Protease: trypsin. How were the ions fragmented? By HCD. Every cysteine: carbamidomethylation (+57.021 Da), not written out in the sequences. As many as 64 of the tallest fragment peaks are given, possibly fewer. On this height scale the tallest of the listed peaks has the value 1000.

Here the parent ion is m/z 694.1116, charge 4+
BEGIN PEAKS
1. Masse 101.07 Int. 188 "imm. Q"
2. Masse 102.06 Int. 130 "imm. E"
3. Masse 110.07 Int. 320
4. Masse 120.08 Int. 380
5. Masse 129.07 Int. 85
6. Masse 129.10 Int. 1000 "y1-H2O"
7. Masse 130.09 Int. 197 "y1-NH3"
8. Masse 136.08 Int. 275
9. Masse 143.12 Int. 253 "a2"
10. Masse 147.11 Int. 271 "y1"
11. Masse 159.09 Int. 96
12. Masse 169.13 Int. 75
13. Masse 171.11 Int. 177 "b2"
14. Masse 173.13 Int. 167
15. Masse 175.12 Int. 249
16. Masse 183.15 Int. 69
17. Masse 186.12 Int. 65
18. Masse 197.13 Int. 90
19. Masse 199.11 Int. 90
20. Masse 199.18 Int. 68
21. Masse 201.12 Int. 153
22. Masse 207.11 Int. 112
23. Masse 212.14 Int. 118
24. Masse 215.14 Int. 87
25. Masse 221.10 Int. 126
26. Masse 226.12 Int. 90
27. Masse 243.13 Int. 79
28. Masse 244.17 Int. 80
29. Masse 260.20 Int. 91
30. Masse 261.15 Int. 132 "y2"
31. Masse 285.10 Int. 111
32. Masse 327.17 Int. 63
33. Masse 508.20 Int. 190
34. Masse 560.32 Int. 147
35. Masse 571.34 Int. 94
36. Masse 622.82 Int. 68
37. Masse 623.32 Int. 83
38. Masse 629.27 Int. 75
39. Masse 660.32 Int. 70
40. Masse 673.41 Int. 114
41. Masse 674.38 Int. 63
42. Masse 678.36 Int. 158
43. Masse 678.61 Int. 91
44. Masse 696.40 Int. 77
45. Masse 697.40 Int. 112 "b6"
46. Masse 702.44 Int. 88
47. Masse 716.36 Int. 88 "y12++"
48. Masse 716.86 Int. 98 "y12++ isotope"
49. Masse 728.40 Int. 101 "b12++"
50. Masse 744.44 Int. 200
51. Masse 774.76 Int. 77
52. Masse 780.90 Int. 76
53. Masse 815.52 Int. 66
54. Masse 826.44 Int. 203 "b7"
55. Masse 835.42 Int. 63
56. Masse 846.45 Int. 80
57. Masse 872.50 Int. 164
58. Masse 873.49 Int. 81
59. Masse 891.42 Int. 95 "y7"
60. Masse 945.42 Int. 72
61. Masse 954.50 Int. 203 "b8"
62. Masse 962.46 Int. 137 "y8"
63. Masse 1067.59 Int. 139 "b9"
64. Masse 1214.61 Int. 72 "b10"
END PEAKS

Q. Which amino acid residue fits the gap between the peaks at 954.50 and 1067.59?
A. Gap: 113.09 | Match: leucine or isoleucine (L/I) | Residue mass: 113.08

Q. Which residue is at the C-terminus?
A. Lysine, K.

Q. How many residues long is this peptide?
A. Residue count: 23.

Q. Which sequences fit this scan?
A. AVQRLEEQLM[+15.9949]KLEVQATDREENK, probability 99%

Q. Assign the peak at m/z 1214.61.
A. m/z: 1214.61 | Ion: b10 | Description: the first 10 residues (AVQRLEEQLM), charge 1+

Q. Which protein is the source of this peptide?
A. DNA topoisomerase 1 (TOP1, P11387), residues 690 to 712.

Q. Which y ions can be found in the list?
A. y1, y2, y7, y8 and y12.

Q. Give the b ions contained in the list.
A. b2, b6, b7, b8, b9, b10 and b12.